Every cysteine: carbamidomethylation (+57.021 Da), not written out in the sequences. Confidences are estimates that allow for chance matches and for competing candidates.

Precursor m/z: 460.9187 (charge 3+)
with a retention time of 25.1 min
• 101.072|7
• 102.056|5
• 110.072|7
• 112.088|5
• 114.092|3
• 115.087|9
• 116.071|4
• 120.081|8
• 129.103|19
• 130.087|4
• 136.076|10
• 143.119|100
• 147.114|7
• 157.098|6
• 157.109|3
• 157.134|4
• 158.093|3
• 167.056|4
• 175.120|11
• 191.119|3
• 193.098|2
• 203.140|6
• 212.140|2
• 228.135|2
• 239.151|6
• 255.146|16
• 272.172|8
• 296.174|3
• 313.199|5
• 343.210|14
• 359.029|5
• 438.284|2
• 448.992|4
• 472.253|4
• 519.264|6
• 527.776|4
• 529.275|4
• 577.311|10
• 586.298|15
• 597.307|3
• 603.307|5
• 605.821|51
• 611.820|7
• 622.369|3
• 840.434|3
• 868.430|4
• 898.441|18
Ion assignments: -
Top candidate: none found
Neutral mass: 1379.734 Da

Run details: organism=Equus caballus. Recorded for this sample: material: synovial fluid; extract: ProteoMiner depleted. Enzyme: trypsin. Instrument: Q Exactive.